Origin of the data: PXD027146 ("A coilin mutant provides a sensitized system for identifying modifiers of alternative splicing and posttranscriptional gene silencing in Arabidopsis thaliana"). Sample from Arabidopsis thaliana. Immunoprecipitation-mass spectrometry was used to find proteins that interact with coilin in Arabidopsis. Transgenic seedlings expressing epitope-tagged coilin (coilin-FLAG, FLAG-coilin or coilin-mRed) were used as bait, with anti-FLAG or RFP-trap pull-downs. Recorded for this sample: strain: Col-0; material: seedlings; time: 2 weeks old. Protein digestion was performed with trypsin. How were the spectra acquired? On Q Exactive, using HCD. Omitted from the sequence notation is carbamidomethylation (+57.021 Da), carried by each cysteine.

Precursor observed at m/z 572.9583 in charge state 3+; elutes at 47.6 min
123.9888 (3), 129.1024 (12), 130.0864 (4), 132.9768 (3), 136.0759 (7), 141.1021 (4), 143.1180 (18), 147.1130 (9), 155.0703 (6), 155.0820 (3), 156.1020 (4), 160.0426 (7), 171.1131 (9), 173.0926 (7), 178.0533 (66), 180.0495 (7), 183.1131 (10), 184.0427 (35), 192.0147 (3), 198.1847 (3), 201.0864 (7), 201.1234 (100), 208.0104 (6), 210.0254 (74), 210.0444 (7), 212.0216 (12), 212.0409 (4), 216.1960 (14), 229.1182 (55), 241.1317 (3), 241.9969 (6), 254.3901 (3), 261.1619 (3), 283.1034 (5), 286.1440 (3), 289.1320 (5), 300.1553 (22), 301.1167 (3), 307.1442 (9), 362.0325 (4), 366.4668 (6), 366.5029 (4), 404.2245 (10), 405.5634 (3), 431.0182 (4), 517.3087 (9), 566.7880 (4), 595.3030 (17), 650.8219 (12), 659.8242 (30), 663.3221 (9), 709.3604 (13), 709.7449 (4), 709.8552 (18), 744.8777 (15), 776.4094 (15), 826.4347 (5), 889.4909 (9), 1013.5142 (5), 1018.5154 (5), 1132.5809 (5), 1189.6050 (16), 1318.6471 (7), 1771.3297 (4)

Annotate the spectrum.
129.1024: y1-H2O
130.0864: y1-NH3
143.1180: int. AV-CO
147.1130: y1
171.1131: int. AV
173.0926: int. EA-CO
201.0864: int. EA
201.1234: a2
229.1182: b2
283.1034: int. EGN-H2O
289.1320: y2-H2O
300.1553: b3
301.1167: int. EGN
307.1442: y2
566.7880: y9++
595.3030: y10++
650.8219: y11-H2O++
659.8242: y11++
663.3221: y5
709.3604: y12++
744.8777: y13++
776.4094: y6
889.4909: y7
1132.5809: y9
1189.6050: y10
1318.6471: y11

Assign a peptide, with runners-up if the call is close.
DLAVEGNEIIREACK
Conf.: confident, 99%
Close rivals: none

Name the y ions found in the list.
y1, y2, y5, y6, y7, y9, y10, y11, y12 and y13.

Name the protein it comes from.
Ribulose bisphosphate carboxylase large chain (rbcL, O03042), residues 436 to 450.